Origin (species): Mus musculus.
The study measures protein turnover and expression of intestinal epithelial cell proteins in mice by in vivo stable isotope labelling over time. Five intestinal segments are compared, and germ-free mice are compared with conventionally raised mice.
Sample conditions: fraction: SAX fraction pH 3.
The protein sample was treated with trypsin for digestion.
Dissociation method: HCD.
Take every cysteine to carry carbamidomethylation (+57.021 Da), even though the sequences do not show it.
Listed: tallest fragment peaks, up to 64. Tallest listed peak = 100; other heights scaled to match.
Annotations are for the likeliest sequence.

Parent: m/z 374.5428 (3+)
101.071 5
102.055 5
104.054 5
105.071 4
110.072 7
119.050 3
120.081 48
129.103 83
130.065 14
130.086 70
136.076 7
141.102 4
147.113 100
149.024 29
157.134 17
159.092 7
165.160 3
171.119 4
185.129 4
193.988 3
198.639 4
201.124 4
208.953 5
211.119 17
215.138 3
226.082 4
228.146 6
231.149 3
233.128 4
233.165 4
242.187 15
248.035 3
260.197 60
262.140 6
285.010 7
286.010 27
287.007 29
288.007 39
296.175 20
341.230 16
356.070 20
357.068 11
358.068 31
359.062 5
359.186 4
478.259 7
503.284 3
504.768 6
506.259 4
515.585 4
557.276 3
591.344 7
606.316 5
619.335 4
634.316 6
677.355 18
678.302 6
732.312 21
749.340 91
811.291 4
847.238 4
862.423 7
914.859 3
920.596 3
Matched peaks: 147.113 y1 +K, 260.197 y2 +I, 503.284 y4 +QD, 504.768 y8++, 185.129 b2 +LA, 341.230 b3 +R, 171.119 b3++, 619.335 b5 +MF, 862.423 b7 +QD, 129.103 y1-H2O, 130.086 y1-NH3, 242.187 y2-H2O, 157.134 a2, 591.344 a5, 359.186 int. ARM, 506.259 int. ARMF, 101.071 Imm-Q, 104.054 Imm-M, 120.081 Imm-F
Shortlist:
1. LARMFQDIK | confident
Modified residues: none; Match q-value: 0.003; Protein: Cullin-5 (Cul5, Q9D5V5); Location: 493-501; Neutral mass: 1120.607 Da